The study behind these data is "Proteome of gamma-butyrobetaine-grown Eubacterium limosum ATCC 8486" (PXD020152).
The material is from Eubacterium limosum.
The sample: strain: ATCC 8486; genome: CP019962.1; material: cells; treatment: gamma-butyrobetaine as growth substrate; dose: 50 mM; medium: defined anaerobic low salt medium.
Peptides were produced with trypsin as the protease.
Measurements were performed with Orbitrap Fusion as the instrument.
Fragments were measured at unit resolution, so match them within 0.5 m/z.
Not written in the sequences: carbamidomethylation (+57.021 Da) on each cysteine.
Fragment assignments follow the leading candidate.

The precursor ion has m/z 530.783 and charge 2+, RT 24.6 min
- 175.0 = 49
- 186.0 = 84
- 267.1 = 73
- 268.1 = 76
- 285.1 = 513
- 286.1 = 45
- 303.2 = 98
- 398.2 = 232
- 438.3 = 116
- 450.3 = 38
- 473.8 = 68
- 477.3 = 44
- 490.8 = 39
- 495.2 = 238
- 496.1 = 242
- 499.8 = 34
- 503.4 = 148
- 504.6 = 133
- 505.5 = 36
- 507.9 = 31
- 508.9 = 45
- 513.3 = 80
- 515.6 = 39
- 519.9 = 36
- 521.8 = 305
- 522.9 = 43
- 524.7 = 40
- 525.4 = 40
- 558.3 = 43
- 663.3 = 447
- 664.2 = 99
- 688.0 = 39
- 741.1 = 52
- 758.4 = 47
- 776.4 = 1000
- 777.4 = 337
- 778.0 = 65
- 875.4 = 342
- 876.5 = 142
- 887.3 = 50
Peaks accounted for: 175.0 -> y1, 303.2 -> y2, 503.4 -> y4, 663.3 -> y5, 776.4 -> y6, 875.4 -> y7, 438.3 -> y7++, 473.8 -> y8++, 186.0 -> b2, 285.1 -> b3, 398.2 -> b4, 558.3 -> b5, 267.1 -> b3-H2O, 268.1 -> b3-NH3, 521.8 -> precursor-H2O++, 664.2 -> y5 M+1, 777.4 -> y6 M+1, 876.5 -> y7 M+1
Proposed peptides:
#1 NAVLCSIQR	confident
Mods: only the fixed ones
Chemical formula: C43H77N15O14S
Calculated monoisotopic mass: 1059.5495 Da
Share of listed intensity explained: 74%
Cleavages seen: 7 of 8
Measured neutral mass: 1059.551 Da
Order not fixed by the main ion series: S6-I7